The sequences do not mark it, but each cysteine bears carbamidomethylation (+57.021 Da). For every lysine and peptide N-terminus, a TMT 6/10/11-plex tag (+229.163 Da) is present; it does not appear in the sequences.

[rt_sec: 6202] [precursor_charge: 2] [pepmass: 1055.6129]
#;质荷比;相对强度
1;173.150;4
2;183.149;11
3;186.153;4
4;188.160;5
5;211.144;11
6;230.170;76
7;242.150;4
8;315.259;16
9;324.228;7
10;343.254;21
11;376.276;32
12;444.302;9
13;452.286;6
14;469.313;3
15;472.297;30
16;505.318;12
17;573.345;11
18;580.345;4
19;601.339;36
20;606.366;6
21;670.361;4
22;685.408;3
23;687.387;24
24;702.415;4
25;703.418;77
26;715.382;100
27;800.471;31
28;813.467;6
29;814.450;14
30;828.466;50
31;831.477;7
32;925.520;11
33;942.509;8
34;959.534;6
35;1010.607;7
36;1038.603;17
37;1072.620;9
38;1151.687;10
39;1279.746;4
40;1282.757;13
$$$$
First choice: LEENLPILQQPTEK 99%
PTMs: only the fixed ones
Theoretical neutral mass: 2109.2087 Da
Bond coverage: 13 of 13
Measured neutral mass: 2109.211 Da
Order not shown by the fragments: none
Peak annotations: 376.276 = y1, 505.318 = y2, 606.366 = y3, 703.418 = y4, 831.477 = y5, 959.534 = y6, 1072.620 = y7, 1282.757 = y9, 343.254 = b1, 472.297 = b2, 601.339 = b3, 715.382 = b4, 828.466 = b5, 925.520 = b6, 1038.603 = b7, 1151.687 = b8, 1279.746 = b9, 685.408 = y4-H2O, 813.467 = y5-H2O, 814.450 = y5-NH3, 942.509 = y6-NH3, 315.259 = a1, 444.302 = a2, 573.345 = a3, 687.387 = a4, 800.471 = a5, 1010.607 = a7, 183.149 = int. LP-CO, 211.144 = int. LP, 242.150 = int. LQ, 324.228 = int. LPI, 452.286 = int. PILQ, 580.345 = int. PILQQ, 230.170 = tag ion

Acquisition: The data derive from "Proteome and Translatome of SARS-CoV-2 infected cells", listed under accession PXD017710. Taxonomy: Homo sapiens. The enzyme used for digestion was trypsin. Instrument: Q Exactive HF; fragmentation: HCD.